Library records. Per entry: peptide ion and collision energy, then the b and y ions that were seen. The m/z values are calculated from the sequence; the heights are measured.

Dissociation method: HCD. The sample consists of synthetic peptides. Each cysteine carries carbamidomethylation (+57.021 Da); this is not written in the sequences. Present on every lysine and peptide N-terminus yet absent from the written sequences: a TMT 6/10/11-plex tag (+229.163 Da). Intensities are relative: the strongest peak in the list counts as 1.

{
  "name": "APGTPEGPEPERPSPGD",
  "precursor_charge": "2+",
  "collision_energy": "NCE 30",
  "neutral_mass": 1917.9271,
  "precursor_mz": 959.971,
  "mz": [288.119,301.207,472.204,556.329,628.305,682.310,724.373,782.425,809.871,816.415,854.400,1065.541,1137.517,1363.612,1618.734],
  "y": [0.10,1.00,0.05,0.30,0.10,0.10,0.15,0.15,0.30,0.05,0.20,0.10,0.15,0.15,0.20],
  "annotation": ["y3","b1","y5","b4","y6","y13²⁺","b12²⁺","b6","y16²⁺","b14²⁺","y8","b9","y11","y13","y16"]
}

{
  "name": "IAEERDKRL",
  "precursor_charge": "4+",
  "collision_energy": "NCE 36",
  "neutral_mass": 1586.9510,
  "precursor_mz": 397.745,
  "mz": [132.102,288.203,306.201,323.234,343.254,349.215,380.748,414.291,414.742,415.909,434.259,472.256,543.334,587.841,623.359,672.377],
  "y": [0.04,0.04,0.14,0.91,0.76,1.00,0.26,0.69,0.10,0.16,0.12,0.66,0.61,0.01,0.06,0.05],
  "annotation": ["y1","y2","y5³⁺","y3²⁺","b1","y6³⁺","y4²⁺","b2","b5²⁺","y8³⁺","b7³⁺","b6²⁺","b3","y7²⁺","y8²⁺","b4"]
}

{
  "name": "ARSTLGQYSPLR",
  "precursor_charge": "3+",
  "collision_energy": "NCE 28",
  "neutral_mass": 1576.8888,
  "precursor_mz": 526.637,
  "mz": [175.119,193.132,229.158,272.674,323.198,379.740,385.256,408.250,472.288,553.811,597.327,635.351,645.854,702.396,763.410,815.494,820.431,933.515,943.552,1034.563,1121.595,1193.648],
  "y": [0.82,0.03,0.15,0.06,0.09,0.06,0.24,0.12,0.79,0.44,1.00,0.47,0.15,0.44,0.12,0.06,0.47,0.09,0.09,0.09,0.09,0.09],
  "annotation": ["y1","y3²⁺","b2²⁺","b3²⁺","b4²⁺","b5²⁺","y3","b6²⁺","y4","b8²⁺","b9²⁺","y5","b10²⁺","b11²⁺","y6","b6","y7","y8","b7","y9","y10","b9"]
}

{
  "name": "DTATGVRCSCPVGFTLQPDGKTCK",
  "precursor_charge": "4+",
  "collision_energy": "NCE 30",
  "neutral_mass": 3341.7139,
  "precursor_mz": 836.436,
  "mz": [345.197,376.276,446.245,465.764,517.282,526.320,536.306,589.295,618.330,632.360,637.354,669.311,675.351,696.389,752.932,767.371,774.419,795.882,803.455,869.416,876.990,902.796,905.500,919.940,966.499,976.482,1000.182,1003.561,1040.511,1051.633,1146.551,1166.660,1263.713],
  "y": [0.14,0.06,0.04,0.02,0.04,1.00,0.05,0.02,0.02,0.43,0.08,0.12,0.04,0.08,0.06,0.15,0.05,0.16,0.06,0.09,0.04,0.05,0.11,0.25,0.04,0.12,0.05,0.10,0.19,0.04,0.24,0.02,0.14],
  "annotation": ["b1","y1","b2","b7²⁺","b3","y5²⁺","y2","b9²⁺","b4","y7²⁺","y3","b10²⁺","b5","y8²⁺","y9²⁺","b12²⁺","b6","b13²⁺","y10²⁺","b14²⁺","y11²⁺","b21³⁺","y12²⁺","b15²⁺","y22³⁺","b16²⁺","y23³⁺","y14²⁺","b17²⁺","y5","b19²⁺","y6","y7"]
}